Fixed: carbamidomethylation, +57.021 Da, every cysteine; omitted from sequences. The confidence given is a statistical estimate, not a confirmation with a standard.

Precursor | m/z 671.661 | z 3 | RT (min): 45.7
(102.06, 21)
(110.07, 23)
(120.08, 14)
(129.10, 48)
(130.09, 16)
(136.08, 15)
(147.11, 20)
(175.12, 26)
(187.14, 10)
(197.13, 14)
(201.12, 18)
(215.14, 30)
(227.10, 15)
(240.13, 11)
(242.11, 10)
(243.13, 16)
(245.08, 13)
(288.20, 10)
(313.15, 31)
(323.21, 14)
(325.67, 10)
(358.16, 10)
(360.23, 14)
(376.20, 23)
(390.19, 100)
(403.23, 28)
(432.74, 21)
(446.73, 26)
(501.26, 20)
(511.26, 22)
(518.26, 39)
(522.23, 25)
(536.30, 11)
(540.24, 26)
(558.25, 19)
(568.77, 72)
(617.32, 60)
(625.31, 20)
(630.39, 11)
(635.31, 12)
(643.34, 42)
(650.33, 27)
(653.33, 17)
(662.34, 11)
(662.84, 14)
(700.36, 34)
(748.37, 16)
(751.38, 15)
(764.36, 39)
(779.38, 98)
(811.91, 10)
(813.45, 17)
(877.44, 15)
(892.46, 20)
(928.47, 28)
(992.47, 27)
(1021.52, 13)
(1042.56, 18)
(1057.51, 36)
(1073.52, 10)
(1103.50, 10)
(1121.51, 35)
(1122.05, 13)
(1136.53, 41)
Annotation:
mz,ion
390.19,b6++
779.38,b6+
568.77,b9++
617.32,y5+
1136.53,b9+
764.36,y6+
518.26,y4+
1057.51,y9-CH4SO+
1121.51,y9+
700.36,y6-CH4SO+
215.14,internal LQ(deam)-CO
928.47,y8-CH4SO+
403.23,y3+
992.47,y8+
650.33,b5+
446.73,b7++
175.12,y1+
110.07,imm(H)
511.26,b8++
102.06,imm(E)
892.46,b7+
625.31,b10++
813.45,y7-CH4SO+
748.37,b12++
243.13,internal LQ(deam)
877.44,y7+
751.38,a6+
245.08,internal ED
536.30,b4+
358.16,internal IED
325.67,b5++
1103.50,y9-H2O+
Best hit: HRLQ(deam)NEIEDLM(ox)VDVER (80%); HRLQN(deam)EIEDLM(ox)VDVER (15%)
The peaks do not settle the modification site.
Precursor neutral mass: 2011.961 Da

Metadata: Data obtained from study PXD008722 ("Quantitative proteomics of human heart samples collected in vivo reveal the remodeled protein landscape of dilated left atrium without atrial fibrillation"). The origin of the sample is Homo sapiens. The sample: material: right atrium biopsy; clinical group: mitral valve regurgitation; fraction: 3. Proteolysis: trypsin. Mass spectrometer Q Exactive, fragmentation HCD.